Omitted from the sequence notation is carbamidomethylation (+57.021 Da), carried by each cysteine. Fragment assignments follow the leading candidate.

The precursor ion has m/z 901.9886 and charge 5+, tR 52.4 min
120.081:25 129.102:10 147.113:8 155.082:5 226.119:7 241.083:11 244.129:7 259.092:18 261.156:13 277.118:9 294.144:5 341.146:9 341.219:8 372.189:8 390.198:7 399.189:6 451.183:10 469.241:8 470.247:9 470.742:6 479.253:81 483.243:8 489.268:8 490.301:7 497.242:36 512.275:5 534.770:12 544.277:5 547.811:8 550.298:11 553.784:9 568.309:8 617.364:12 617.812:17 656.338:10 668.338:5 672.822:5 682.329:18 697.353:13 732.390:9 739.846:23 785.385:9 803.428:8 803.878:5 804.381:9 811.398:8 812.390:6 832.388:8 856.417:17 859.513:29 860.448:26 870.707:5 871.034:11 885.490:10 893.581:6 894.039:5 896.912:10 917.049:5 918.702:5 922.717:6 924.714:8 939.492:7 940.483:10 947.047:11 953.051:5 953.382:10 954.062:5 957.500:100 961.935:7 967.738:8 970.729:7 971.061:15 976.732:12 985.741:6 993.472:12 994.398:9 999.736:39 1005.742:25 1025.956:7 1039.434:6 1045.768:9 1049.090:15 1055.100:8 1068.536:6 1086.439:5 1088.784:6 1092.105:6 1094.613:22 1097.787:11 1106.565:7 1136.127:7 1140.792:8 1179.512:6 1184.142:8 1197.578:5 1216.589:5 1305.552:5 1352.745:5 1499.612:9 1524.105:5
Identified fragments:
* 957.500 = y9
* 479.253 = y9 2+
* 497.242 = b8 2+
* 860.448 = y8
* 1005.742 = b25 3+
* 120.081 = Imm-F
* 739.846 = b12 2+
* 682.329 = b11 2+
* 259.092 = EE internal
* 617.812 = b10 2+
* 856.417 = b7
* 261.156 = y2
* 617.364 = y5
* 534.770 = y10-H2O 2+
* 976.732 = b24 3+
* 993.472 = b8
* 241.083 = EE-H2O internal
* 871.034 = b21 3+ iso1
* 1097.787 = b27 3+
* 896.912 = b15 2+
* 940.483 = y9-NH3
* 953.382 = b23 3+ iso1
* 129.102 = a1
* 656.338 = b5
* 341.146 = PGAD internal
* 804.381 = b13 2+ iso1
* 470.247 = y9-H2O 2+
* 1499.612 = b25-NH3 2+
* 553.784 = b9 2+
* 732.390 = y6
* 277.118 = FE internal
* 785.385 = b6
* 147.113 = y1
* 832.388 = b14 2+
* 469.241 = PGADK internal
* 1140.792 = b28 3+
* 489.268 = y4
* 568.309 = PGADKV internal
* 803.428 = y7
* 372.189 = y3-H2O
* 1106.565 = b9
* 390.198 = y3
* 939.492 = y9-H2O
* 1025.956 = b17 2+
* 244.129 = y2-NH3
* 226.119 = PGA internal
* 1179.512 = b19 2+
* 470.742 = y9-NH3 2+
* 1068.536 = y10-H2O
* 1305.552 = b21 2+
* 803.878 = b13 2+
* 672.822 = y12 2+
* 870.707 = b21 3+
* 1197.578 = y11-H2O
* 953.051 = b23 3+
* 155.082 = PG internal
Proposed peptide: [+43.0058]-LLRDDEAHLQEDQGEEECFHDCSASFEEEPGADKVENK
Confidence in the match: 99%
Modifications: carbamylation on the N-terminus
Monoisotopic mass: 4504.8932 Da
Error: +3.0 ppm
Share of listed intensity explained: 66%
Observed mass: 4504.907 Da
Residues whose order the peaks leave open: L1-D5, C18-F19, H20-D21, C22-S23

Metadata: Sample from Homo sapiens. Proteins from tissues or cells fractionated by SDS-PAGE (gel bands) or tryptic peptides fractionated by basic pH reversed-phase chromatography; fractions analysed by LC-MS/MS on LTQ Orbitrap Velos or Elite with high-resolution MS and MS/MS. Conditions of this sample: clinical group: histologically normal; time: adult; material: CD4+ T cells; extract: basic reversed-phase peptide fractionation; method: basic reversed-phase fractionation, LTQ Orbitrap Elite; fraction: 09. The proteins underwent trypsin digestion. MS2 fragmentation method: HCD.